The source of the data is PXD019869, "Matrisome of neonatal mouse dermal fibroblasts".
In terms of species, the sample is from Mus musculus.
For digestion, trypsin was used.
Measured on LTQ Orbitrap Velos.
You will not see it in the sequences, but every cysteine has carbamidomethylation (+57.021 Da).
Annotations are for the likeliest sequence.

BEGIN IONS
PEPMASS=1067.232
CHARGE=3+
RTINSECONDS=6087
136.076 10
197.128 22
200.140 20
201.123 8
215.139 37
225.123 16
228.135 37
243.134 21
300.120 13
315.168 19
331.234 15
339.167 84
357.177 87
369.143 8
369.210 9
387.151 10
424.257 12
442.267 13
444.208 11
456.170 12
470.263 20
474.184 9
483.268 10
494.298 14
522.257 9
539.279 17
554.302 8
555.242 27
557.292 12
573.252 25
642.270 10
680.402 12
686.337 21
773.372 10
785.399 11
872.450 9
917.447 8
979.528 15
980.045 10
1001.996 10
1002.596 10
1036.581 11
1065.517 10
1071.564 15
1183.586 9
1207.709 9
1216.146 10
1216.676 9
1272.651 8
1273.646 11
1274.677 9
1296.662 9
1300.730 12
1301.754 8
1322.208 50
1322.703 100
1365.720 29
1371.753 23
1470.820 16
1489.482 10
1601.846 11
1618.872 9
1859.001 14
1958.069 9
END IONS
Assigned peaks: 136.076 [imm(Y)], 200.140 [internal IN-CO], 201.123 [internal LS], 215.139 [a2], 225.123 [b2-H2O], 228.135 [internal IN], 243.134 [b2], 300.120 [internal SPD], 315.168 [internal NLS], 331.234 [y3], 339.167 [b3-H2O], 357.177 [b3], 387.151 [internal SPDS], 442.267 [a4], 470.263 [b4], 474.184 [internal PDSSS], 494.298 [y4], 522.257 [internal TKYE], 539.279 [b5-H2O], 557.292 [b5], 573.252 [internal PDSSSV], 680.402 [y6], 979.528 [y18²⁺], 1071.564 [y9], 1216.146 [y23²⁺], 1300.730 [y11], 1322.208 [y25²⁺], 1322.703 [y25²⁺ iso1], 1365.720 [y26²⁺], 1371.753 [y12], 1470.820 [y13], 1601.846 [y14], 1859.001 [y17], 1958.069 [y18]
Suggested sequence: EINLSPDSSSVIVSGLMVATKYEVSVYALK [99%]
Mods: none
Intensity explained: 71%
Bonds covered: 15 of 29
Source protein: Fibronectin (Fn1, P11276)
Measured neutral mass: 3198.674 Da
Residues whose order the peaks leave open: E1-I2, P6-D7, S8-I12, S14-L16, T20-K21, Y22-V24, S25-V26, A28-K30